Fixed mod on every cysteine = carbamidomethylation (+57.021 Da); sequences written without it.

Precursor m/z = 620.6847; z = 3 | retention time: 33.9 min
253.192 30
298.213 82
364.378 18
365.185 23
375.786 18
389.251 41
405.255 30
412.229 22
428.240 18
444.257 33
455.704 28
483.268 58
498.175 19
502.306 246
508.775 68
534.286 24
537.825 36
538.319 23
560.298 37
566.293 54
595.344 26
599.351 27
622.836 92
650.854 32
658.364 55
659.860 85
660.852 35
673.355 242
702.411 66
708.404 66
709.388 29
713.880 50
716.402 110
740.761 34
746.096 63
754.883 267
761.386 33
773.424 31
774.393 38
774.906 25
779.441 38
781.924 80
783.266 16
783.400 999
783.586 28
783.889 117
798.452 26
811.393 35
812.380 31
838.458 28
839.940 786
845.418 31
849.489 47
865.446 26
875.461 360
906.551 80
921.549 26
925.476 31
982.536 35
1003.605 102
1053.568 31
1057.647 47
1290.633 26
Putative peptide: LAIMLEDAPPHLLLASR
Match probability: 0.99
Molecular formula: C84H142N22O23S; Calculated monoisotopic mass: 1859.0339 Da; Share of listed intensity explained: 18%; Bonds covered: 9 of 16; From protein: Non-ribosomal peptide synthetase/polyketide synthase (MXAN_3779, Q1D5W2); Protein positions: 5904-5920; Observed mass: 1859.032 Da
Fragment matches: 405.26 -> y7²⁺ | 906.55 -> y8 | 1003.61 -> y9 | 502.31 -> y9²⁺ | 537.83 -> y10²⁺ | 595.34 -> y11²⁺ | 659.86 -> y12²⁺ | 716.40 -> y13²⁺ | 781.92 -> y14²⁺ | 838.46 -> y15²⁺ | 298.21 -> b3 | 650.85 -> y12-H2O²⁺

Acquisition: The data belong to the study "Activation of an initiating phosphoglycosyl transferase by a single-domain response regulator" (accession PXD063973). organism=Myxococcus xanthus DK 1622. Experimental condition: strain: DK1622 background; material: cells. Enzyme used for proteolysis: trypsin. How were the spectra acquired? On Orbitrap Exploris 480, using HCD.